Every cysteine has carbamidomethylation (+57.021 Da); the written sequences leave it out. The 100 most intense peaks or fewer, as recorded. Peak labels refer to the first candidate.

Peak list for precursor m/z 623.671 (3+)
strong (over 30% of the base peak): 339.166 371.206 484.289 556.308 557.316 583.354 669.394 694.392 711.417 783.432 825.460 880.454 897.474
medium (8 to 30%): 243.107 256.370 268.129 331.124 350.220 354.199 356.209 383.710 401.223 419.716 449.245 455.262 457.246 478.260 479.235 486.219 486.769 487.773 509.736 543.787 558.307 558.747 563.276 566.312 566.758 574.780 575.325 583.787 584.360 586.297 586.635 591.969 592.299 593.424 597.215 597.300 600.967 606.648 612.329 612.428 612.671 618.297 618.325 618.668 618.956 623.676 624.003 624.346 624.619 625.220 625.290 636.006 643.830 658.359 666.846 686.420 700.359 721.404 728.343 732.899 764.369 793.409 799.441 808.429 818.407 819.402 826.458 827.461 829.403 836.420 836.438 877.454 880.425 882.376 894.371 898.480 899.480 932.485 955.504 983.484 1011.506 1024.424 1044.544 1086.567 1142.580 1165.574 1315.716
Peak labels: 556.308 is b5, 825.460 is y7, 897.474 is b8, 669.394 is b6, 371.206 is y3, 711.417 is y6, 583.354 is y5, 783.432 is b7, 880.454 is b8-NH3, 694.392 is y6-NH3, 557.316 is b5 isotope, 484.289 is y4, 584.360 is y5 isotope, 1044.544 is b9, 955.504 is y8-NH3, 243.107 is int NQ, 350.220 is int VIH, 898.480 is b8 isotope, 643.830 is b11++, 457.246 is b4, 455.262 is int QVLN, 808.429 is y7-NH3, 356.209 is y6++, 486.769 is y8++, 383.710 is b7-NH3++, 1086.567 is y9, 449.245 is b8++, 543.787 is y9++, 478.260 is y8-NH3++, 826.458 is y7 isotope
Top candidate: KAEQVLNNFNQVIHSK
P(correct): 99%
PTMs: none | Chemical formula: C82H133N25O25 | Matched intensity: 49% | Measured neutral mass: 1867.991 Da

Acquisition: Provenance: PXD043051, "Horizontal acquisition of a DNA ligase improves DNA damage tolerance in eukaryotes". The sample was obtained from Adineta vaga. Experimental condition: material: whole animal soluble protein extract. The proteins were cleaved with trypsin. Tandem mass spectra were obtained on timsTOF Pro.